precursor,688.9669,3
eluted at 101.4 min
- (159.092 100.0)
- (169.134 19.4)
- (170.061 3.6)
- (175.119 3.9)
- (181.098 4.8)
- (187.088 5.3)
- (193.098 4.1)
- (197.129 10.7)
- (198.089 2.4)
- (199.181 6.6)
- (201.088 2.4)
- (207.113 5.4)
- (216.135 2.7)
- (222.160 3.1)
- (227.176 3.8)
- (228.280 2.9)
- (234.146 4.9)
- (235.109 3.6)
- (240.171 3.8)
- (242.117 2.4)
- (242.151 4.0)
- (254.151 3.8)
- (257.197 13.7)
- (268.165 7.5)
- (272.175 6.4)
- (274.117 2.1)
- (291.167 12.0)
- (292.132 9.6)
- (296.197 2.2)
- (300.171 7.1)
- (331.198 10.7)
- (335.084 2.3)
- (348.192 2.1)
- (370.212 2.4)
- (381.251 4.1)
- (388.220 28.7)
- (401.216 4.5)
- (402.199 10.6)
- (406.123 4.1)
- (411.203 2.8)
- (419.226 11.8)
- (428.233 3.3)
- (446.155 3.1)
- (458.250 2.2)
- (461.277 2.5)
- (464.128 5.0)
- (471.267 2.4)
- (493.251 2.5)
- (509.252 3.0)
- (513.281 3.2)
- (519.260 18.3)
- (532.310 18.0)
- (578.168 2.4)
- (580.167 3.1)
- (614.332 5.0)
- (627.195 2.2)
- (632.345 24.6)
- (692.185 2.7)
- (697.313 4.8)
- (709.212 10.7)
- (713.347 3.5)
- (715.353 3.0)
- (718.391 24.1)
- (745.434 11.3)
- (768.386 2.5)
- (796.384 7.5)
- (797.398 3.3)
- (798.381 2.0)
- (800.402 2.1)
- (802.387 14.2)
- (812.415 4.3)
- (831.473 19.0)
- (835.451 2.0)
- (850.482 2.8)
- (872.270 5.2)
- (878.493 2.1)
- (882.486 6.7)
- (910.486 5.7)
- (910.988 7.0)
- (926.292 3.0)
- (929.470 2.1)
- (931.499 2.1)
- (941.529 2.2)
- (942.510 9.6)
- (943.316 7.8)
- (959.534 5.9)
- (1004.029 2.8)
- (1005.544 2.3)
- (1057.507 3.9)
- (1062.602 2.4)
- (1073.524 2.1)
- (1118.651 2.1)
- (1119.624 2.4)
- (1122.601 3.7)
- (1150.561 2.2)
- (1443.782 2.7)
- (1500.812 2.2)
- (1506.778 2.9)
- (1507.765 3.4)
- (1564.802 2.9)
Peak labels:
y2 +SK	234.15
y3 +G	291.17
y4 +Q	419.23
y5 +L	532.31
y6 +W	718.39
y7 +L	831.47
y8 +Q	959.53
y9 +Y	1122.60
b4	580.17
b5 +E	709.21
b6 +Y	872.27
b7 +A	943.32
y2-H2O	216.14
y4-H2O	401.22
y4-NH3	402.20
y8-H2O	941.53
y8-NH3	942.51
y8-H2O++	471.27
b5-NH3	692.19
b7-NH3	926.29
int. NC(+57.02)M	406.12
int. QLW	428.23
Imm-W	159.09
Proposed peptide: (+43.01)-MNC(+57.02)MEYAYQLWLQGSK, toss-up
Precursor neutral mass: 2063.879 Da

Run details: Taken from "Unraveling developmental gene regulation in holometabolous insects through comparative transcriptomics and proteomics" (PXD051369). Species of origin: Bombyx mori. The sample: material: whole animal; time: egg, freshly laid (white); stage: egg. Proteins were proteolysed with trypsin. Mass spectrometer: Orbitrap Exploris 480. Fragmentation method: HCD.